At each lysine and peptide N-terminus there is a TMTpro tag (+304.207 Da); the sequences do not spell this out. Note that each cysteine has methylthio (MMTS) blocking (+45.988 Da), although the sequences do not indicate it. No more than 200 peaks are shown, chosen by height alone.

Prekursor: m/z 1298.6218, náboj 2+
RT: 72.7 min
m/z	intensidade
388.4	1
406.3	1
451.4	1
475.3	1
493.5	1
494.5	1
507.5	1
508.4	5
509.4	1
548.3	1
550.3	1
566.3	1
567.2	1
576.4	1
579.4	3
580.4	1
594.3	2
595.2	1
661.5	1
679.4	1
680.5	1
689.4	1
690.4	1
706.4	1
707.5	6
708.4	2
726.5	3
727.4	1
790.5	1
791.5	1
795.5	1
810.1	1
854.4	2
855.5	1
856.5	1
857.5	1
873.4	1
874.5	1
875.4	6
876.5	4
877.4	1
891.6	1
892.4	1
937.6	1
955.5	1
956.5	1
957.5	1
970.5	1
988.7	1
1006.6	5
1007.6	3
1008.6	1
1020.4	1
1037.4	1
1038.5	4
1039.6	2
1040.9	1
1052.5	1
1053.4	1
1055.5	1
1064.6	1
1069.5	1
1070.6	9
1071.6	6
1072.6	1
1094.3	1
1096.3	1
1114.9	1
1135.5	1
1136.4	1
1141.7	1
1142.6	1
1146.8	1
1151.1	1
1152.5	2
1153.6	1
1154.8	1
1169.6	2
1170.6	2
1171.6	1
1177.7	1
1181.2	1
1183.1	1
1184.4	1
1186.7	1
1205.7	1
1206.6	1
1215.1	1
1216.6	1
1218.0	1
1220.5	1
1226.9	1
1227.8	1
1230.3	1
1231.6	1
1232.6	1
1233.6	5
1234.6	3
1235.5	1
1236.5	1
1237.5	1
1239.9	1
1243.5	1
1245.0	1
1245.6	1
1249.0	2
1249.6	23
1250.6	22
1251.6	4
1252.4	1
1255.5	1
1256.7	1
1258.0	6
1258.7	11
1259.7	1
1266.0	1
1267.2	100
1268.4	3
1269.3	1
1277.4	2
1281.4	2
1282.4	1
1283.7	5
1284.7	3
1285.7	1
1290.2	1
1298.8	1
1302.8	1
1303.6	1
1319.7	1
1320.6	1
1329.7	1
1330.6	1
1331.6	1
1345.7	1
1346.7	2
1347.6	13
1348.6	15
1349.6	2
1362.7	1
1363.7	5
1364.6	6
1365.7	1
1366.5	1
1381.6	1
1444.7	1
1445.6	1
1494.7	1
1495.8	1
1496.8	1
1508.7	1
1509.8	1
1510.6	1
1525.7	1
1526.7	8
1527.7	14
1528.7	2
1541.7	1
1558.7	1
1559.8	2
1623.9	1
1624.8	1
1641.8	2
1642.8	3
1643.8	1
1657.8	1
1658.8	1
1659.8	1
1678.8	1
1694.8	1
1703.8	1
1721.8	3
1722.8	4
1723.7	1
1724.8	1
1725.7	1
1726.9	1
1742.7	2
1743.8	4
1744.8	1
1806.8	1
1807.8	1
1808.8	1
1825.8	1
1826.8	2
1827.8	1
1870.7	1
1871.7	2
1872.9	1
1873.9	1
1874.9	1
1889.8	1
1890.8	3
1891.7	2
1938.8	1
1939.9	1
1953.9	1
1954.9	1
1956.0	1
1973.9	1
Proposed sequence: TSTIM[Oxidation]TDYNPNYCFAGK
Conf.: almost certain
Close rivals: none
Chemical formula: C101[13C]14H176N22[15N]4O35S3 | Precursor mass error: -0.5 ppm | Bond coverage: 12 of 16 | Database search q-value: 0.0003 | Species: Homo sapiens | Precursor neutral mass: 2595.229 Da | Residues whose order the peaks leave open: T1-T3, T6-D7, G16-K17
Fragment matches: 508.4 [y2 +GK], 579.4 [y3 +A], 726.5 [y4 +F], 875.4 [y5 +C], 1038.5 [y6 +Y], 1152.5 [y7 +N], 1249.6 [y8 +P], 1363.7 [y9 +N], 1526.7 [y10 +Y], 1742.7 [y12 +TD], 594.3 [b3 +TST], 707.5 [b4 +I], 854.4 [b5 +M[Oxidation]], 1070.6 [b7 +TD], 1233.6 [b8 +Y], 1347.6 [b9 +N], 1721.8 [b12 +PNY], 509.4 [y2+i], 580.4 [y3+i], 595.2 [b3+i], 727.4 [y4+i], 855.5 [b5+i], 876.5 [y5+i], 1039.6 [y6+i], 1071.6 [b7+i], 1153.6 [y7+i], 1234.6 [b8+i], 1250.6 [y8+i]

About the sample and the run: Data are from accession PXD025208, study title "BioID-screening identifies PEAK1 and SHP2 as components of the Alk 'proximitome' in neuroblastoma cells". Species: Homo sapiens. The peptides come from proteins digested with trypsin. Instrument and fragmentation method: Orbitrap Fusion Lumos, CID. MS2 resolution: low (0.5 m/z tolerance).